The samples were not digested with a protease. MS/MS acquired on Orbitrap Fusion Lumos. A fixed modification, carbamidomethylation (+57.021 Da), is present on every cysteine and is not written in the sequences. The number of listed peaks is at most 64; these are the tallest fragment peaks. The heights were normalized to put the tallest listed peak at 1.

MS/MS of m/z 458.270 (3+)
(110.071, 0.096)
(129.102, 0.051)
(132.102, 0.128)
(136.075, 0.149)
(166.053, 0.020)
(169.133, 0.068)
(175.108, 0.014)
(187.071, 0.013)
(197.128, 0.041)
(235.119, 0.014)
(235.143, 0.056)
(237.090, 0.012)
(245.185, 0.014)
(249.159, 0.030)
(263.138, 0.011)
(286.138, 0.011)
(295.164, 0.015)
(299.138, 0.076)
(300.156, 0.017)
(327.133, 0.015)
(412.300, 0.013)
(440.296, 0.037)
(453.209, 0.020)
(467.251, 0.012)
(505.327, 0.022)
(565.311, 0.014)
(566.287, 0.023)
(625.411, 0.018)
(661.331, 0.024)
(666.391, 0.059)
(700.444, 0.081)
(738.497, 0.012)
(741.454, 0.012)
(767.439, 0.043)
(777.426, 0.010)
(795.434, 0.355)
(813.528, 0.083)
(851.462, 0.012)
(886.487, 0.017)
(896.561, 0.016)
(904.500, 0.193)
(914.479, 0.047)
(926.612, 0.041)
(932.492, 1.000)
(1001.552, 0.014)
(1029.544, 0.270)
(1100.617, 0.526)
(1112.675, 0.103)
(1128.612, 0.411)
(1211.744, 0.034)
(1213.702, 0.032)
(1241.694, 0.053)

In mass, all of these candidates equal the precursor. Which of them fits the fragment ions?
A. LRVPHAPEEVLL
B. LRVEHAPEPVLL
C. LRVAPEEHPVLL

The peptide is LRVAPEEHPVLL (C). b and y ions matched: 5 for A, 6 for B and 10 for C.

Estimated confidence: 99%
Fragment assignments:
| m/z | ion |
|---|---|
| 110.071 | H immonium |
| 132.102 | y1 |
| 169.133 | int. PV-CO |
| 197.128 | int. PV |
| 235.119 | int. HP |
| 245.185 | y2 |
| 412.300 | a4 |
| 440.296 | b4 |
| 467.251 | y8++ |
| 666.391 | b6 |
| 767.439 | a7 |
| 777.426 | b7-H2O |
| 795.434 | b7 |
| 904.500 | a8 |
| 914.479 | b8-H2O |
| 932.492 | b8 |
| 1001.552 | a9 |
| 1029.544 | b9 |
| 1100.617 | a10 |
| 1128.612 | b10 |
| 1213.702 | a11 |
| 1241.694 | b11 |